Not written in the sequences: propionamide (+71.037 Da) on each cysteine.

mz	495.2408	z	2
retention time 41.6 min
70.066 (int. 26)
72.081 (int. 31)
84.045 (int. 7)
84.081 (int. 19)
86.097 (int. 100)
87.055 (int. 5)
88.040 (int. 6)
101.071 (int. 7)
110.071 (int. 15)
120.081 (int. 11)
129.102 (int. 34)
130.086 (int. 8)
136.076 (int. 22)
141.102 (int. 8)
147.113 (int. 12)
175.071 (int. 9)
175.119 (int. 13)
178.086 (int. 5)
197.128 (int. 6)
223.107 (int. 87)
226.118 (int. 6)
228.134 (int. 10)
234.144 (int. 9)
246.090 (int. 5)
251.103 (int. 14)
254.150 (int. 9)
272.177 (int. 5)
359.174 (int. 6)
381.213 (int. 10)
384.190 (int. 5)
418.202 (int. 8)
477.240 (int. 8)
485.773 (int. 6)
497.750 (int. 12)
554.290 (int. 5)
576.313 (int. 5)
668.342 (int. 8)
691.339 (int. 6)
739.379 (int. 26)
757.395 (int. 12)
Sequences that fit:
1) SYACLFSK	99%
PTMs: only the fixed ones; Theoretical neutral mass: 988.4688 Da; Precursor mass error: -1.8 ppm; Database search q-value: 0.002; Protein: SUMO-activating enzyme subunit 2 (UBA2, A4FV12); Residues: 317-324; Taxon: Bos taurus; Precursor neutral mass: 988.467 Da; Residues whose order the peaks leave open: S1-Y2, C4-L5
Assigned peaks: 84.081 -> imm(K-17) | 86.097 -> imm(L/I) | 120.081 -> imm(F) | 129.102 -> y1-18 | 130.086 -> y1-17 | 136.076 -> imm(Y) | 147.113 -> y1 | 223.107 -> a2 | 234.144 -> y2 | 246.090 -> int(AC) | 251.103 -> b2 | 359.174 -> int(ACL) | 381.213 -> y3 | 668.342 -> y5 | 739.379 -> y6

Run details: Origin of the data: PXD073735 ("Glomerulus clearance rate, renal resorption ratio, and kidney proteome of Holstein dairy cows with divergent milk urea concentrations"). The origin of the sample is Bos taurus. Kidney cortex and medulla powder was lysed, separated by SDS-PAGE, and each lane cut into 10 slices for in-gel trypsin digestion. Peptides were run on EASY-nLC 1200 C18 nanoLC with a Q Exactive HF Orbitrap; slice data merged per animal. The digest was prepared with trypsin. The measurements were made on Q Exactive HF.